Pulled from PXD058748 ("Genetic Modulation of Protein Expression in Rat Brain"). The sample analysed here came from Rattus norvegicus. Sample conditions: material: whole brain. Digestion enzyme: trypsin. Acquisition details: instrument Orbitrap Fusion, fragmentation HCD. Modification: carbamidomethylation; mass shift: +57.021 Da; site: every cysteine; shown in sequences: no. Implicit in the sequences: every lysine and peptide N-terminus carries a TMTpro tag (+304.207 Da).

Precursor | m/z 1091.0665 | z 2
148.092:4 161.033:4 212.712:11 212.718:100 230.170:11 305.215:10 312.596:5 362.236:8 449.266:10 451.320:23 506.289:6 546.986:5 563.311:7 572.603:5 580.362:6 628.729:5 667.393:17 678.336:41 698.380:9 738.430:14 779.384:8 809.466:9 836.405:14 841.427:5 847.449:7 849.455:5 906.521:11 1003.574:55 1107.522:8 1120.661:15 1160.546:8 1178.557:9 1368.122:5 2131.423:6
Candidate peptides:
  GSGGDTGPSSAPPAASEK: 99%
Modified residues: only the fixed ones; Molecular formula: C79[13C]14H151N21[15N]4O34; Bond coverage: 15 of 17; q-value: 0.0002; Source protein: Pannexin-2 (Panx2, P60571)
Peaks accounted for: 1003.574 [y7]; 678.336 [b5]; 451.320 [y1]; 667.393 [y3]; 738.430 [y4]; 836.405 [b7]; 906.521 [y6]; 449.266 [b2]; 305.215 [tag ion]; 1178.557 [b11]; 809.466 [y5]; 1107.522 [b10]; 362.236 [b1]; 1160.546 [b11-H2O]; 779.384 [b6]; 563.311 [b4]; 580.362 [y2]; 506.289 [b3]